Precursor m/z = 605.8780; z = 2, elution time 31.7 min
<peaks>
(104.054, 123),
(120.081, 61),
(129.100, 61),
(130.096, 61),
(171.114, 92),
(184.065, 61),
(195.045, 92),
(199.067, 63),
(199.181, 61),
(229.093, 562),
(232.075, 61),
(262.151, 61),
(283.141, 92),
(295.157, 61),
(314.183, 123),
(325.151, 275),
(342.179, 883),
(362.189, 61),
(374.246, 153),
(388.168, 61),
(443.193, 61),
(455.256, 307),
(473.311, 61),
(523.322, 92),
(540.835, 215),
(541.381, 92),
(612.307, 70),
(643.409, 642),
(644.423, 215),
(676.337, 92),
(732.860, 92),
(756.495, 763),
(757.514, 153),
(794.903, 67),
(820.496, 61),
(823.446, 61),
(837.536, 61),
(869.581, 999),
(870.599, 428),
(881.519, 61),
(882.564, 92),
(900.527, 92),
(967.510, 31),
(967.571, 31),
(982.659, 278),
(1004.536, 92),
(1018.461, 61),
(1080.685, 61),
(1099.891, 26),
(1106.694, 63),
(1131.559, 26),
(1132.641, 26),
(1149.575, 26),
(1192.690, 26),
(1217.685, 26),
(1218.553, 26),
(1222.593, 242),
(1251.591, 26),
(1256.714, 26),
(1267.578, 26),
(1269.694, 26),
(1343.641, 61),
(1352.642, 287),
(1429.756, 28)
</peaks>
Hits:
#1 NNILIGLVLNK | 0.99
Modifications: none
Chemical formula: C55H99N15O15
Share of listed intensity explained: 55%
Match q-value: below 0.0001
Measured neutral mass: 1209.741 Da
Residues the ladder does not order: G6-L7, L9-K11
Assigned peaks: 171.114 (internal IG), 229.093 (b_2), 314.183 (a_3), 325.151 (b_3-NH3), 342.179 (b_3), 374.246 (y_3), 455.256 (b_4), 473.311 (y_4), 643.409 (y_6), 756.495 (y_7), 820.496 (b_8-NH3), 869.581 (y_8), 982.659 (y_9)

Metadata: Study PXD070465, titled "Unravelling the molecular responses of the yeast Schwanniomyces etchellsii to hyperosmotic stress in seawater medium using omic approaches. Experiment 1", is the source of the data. Proteolysis was carried out with trypsin. Mass spectrometer: TripleTOF 6600+.